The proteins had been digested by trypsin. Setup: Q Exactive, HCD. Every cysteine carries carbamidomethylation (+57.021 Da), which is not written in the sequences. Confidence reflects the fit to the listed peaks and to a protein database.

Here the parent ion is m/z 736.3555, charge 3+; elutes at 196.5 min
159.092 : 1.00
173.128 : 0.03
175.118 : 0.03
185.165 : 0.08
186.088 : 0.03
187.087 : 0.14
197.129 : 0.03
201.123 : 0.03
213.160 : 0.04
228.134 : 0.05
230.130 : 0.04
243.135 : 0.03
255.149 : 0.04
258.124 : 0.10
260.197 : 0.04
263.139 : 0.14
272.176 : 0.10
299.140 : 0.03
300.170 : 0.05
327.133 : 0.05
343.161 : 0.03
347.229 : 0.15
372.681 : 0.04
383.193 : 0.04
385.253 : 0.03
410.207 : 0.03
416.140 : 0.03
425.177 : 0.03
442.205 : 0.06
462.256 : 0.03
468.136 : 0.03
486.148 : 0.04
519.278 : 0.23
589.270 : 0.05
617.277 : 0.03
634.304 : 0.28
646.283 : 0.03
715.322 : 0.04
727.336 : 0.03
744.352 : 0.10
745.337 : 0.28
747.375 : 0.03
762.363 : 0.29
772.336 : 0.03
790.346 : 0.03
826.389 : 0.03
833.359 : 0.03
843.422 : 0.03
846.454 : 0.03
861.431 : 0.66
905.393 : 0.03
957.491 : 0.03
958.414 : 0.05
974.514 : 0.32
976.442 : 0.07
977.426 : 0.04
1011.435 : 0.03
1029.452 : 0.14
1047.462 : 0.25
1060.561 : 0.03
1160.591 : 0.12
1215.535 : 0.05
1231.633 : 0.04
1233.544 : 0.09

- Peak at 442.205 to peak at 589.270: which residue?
  The spacing comes out at 147.065. That corresponds to phenylalanine (F), residue mass 147.068.

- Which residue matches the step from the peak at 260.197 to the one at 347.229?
  Gap 87.032: serine (S), residue mass 87.032.

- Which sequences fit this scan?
  1) AAGGGQFGSGWAWLVQDGDSLK | 0.99

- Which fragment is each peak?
  immonium W 159.092
SL-CO internal 173.128
LV-CO internal 185.165
GQ internal 186.088
SL internal 201.123
LV internal 213.160
VQ internal 228.134
WA-CO internal 230.130
WA internal 258.124
y2+ 260.197
WL-CO internal 272.176
WL internal 300.170
VQD internal 343.161
y3+ 347.229
y7-H2O++ 372.681
QDGD internal 416.140
b6-NH3+ 425.177
b6+ 442.205
y4+ 462.256
y5+ 519.278
b7+ 589.270
y6-NH3+ 617.277
y6+ 634.304
b9-H2O+ 715.322
y7-H2O+ 744.352
y7-NH3+ 745.337
y7+ 762.363
b10-H2O+ 772.336
b10+ 790.346
y8-H2O+ 843.422
y8+ 861.431
y9-NH3+ 957.491
b11-H2O+ 958.414
y9+ 974.514
b12-H2O+ 1029.452
b12+ 1047.462
y10+ 1160.591
b13-H2O+ 1215.535
y11+ 1231.633
b13+ 1233.544